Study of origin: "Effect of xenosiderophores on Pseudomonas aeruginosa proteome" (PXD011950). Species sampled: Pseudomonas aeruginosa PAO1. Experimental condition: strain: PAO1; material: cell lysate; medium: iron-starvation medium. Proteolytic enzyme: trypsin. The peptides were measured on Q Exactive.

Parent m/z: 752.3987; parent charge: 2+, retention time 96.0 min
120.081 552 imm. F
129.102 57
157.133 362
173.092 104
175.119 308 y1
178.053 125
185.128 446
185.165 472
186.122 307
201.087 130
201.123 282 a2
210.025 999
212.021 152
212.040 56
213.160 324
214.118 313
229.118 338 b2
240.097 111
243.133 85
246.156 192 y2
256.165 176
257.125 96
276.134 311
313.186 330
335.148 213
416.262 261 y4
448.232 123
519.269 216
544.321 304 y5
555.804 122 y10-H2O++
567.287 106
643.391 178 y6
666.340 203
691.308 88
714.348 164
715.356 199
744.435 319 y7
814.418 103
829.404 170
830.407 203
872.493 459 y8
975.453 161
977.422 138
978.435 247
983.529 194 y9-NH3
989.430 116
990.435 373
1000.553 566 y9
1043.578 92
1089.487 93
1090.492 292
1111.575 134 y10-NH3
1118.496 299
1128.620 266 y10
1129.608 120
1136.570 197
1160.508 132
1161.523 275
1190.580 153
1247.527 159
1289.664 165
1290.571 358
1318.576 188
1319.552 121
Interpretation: DLFQQQTVQGLAR
Probability correct: 99%
Modifications: none; Chemical formula: C65H106N20O21; Source protein: Probable non-ribosomal peptide synthetase (PA2402, Q9I179); Residues: 3594-3606
Another precursor seems to contribute: ALAEQC[Carbamidomethyl]YFAIC[Carbamidomethyl]R/2 at m/z 751.35, with 185.128 = b2; 256.165 = b3; 335.148 = y2; 448.232 = y3; 519.269 = y4; 666.340 = y5; 829.404 = y6; 989.430 = y7